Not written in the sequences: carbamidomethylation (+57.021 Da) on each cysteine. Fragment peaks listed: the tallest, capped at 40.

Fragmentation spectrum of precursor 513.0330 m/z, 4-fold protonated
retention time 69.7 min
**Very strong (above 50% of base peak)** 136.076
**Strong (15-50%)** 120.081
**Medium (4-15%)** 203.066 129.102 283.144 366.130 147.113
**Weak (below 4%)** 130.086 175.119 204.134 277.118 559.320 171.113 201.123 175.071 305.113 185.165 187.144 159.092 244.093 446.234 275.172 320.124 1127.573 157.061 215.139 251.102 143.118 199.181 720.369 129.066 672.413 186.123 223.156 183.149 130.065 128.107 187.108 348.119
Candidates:
* LGADITEGRDVLHIIGNAGK | 0.90
Modifications: none | Chemical formula: C88H149N27O29 | Precursor error: +0.7 ppm | Explained intensity: 15% | Bond coverage: 7 of 19 | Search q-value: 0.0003 | Source protein: 3-phosphoshikimate 1-carboxyvinyltransferase (aroA, Q73M25) | Location: 368-387 | Organism: Treponema denticola | Neutral mass: 2048.103 Da | Stretches of unproven order: L1-G2, A3-V11, L12-I14, G16-N17
Identified fragments:
147.11 y_1
204.13 y_2
275.17 y_3
446.23 y_5
559.32 y_6
171.11 b_2
1127.57 b_11
129.10 y_1-H2O
130.09 y_1-NH3
186.12 y_2-H2O
187.11 y_2-NH3
143.12 a_2

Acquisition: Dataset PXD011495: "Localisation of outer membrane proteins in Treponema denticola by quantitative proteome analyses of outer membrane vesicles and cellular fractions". Sample organism: Treponema denticola ATCC 35405. Sample conditions: strain: ATCC 35405. The proteins were cleaved with trypsin. Mass spectrometer used: Q Exactive.